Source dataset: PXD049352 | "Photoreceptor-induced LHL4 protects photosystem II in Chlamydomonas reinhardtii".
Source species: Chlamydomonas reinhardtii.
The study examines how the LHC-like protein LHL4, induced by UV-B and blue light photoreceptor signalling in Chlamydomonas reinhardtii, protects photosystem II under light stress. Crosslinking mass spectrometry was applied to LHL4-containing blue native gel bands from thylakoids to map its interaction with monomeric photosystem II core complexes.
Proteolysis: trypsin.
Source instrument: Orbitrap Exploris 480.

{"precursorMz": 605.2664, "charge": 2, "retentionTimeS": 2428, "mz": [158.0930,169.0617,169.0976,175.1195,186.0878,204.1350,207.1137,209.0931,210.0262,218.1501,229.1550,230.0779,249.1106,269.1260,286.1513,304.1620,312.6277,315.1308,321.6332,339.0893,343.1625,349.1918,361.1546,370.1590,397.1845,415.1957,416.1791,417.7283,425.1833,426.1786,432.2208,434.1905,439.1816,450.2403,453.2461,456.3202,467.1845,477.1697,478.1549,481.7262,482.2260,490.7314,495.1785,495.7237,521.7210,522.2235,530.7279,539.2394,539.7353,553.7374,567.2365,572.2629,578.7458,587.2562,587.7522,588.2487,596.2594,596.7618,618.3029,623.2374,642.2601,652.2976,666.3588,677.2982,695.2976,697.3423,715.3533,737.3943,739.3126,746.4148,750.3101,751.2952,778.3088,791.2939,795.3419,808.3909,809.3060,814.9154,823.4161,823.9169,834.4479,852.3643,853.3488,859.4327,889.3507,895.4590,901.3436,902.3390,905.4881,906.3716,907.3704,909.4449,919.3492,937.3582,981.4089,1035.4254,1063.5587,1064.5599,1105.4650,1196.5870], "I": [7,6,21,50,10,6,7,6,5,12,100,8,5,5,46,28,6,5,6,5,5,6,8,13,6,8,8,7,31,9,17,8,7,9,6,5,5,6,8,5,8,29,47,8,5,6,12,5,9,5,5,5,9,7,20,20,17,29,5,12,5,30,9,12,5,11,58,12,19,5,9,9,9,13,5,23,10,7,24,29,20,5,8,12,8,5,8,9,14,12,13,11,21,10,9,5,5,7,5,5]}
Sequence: not identified
Precursor neutral mass: 1208.518 Da